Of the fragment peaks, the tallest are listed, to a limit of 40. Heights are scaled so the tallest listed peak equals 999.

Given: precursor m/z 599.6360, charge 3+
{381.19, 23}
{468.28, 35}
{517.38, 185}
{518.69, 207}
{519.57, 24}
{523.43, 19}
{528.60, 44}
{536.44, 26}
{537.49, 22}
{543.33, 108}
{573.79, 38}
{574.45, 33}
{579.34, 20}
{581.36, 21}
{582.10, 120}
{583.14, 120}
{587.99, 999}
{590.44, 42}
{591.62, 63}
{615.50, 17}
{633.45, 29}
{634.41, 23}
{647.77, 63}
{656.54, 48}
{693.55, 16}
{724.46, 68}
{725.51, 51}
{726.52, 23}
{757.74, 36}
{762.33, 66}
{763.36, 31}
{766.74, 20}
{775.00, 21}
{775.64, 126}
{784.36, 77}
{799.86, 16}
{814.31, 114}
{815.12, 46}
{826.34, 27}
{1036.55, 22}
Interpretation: ETPASFEPTIDYVVTK (90%)
Elemental formula: C82H125N17O28; Precursor mass error: -1.0 ppm; Bond coverage: 5 of 15; Neutral mass: 1795.886 Da
Annotated peaks: b4-H2O+ (381.19) | b5-H2O+ (468.28) | y9++ (518.69) | b6+ (633.45) | y11++ (656.54) | y6+ (724.46) | b7+ (762.33) | b7+ isotope (763.36) | b14++ (775.64)

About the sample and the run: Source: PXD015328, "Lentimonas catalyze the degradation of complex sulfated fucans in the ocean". Conditions of this sample: organism: Lentimonas sp; material: cells; extract: soluble proteins, in-gel tryptic digest. Digested with trypsin. Mass spectrometer LTQ Orbitrap, fragmentation CID. Expect fragment mass errors of up to 0.5 m/z.